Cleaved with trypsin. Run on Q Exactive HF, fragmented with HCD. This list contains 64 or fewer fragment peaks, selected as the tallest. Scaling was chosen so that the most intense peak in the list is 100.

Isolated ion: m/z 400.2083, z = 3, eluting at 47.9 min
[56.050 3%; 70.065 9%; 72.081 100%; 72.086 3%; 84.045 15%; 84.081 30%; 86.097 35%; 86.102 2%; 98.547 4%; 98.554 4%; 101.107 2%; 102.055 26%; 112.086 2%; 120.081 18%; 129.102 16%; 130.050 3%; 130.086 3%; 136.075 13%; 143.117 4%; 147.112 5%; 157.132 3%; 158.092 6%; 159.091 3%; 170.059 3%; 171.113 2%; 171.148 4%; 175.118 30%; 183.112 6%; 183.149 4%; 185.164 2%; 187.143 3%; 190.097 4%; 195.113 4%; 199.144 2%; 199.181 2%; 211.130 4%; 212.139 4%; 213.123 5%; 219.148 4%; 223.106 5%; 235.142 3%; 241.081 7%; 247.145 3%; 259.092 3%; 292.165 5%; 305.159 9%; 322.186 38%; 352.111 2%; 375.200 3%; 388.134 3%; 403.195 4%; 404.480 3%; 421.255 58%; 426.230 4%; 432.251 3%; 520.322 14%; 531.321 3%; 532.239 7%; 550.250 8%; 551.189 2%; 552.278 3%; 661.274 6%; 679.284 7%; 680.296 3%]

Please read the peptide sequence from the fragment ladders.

Neutral precursor mass: 1197.603 Da, from m/z 400.2083 at charge 3+.

y-ion series, C-terminus onward, starting at 19.018 (water plus a proton):
y1 175.118: +156.100 = R
y2 322.186: +147.068 = F
y3 421.255: +99.069 = V
y4 520.322: +99.067 = V
From the end of the y ladder to the whole peptide (MH+): 678.29 = a stretch that the mass alone does not identify

Series: b; read from: N-terminus; start: a proton (1.007):
b2 292.165: +291.158 = tentatively K + Y, order unknown
b4 550.250: +258.085 = maybe E + E
b5 679.284: +129.034 = E

Combined: [291.158 Da][258.085 Da]EVVFR. These steps give only the mass of each gap.

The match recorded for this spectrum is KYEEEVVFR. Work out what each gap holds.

291.158 = KY (calculated 291.158)
258.085 = EE (calculated 258.085)
Calculated mass 1197.603 Da; observed 1197.603 Da.

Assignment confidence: 99%
Annotated peaks: 72.08 (imm. V), 84.05 (imm. E-H2O), 84.08 (imm. K-NH3), 101.11 (a1), 102.06 (imm. E), 112.09 (imm. R-NH3), 120.08 (imm. F), 136.08 (imm. Y), 158.09 (y1-NH3), 171.15 (VV-CO internal), 175.12 (y1), 199.14 (VV internal), 211.13 (y3 2+), 219.15 (VF-CO internal), 241.08 (EE-H2O internal), 247.15 (VF internal), 259.09 (EE internal), 292.17 (b2), 305.16 (y2-NH3), 322.19 (y2), 388.13 (EEE internal), 403.20 (b3-H2O), 421.26 (y3), 520.32 (y4), 532.24 (b4-H2O), 550.25 (b4), 661.27 (b5-H2O), 679.28 (b5)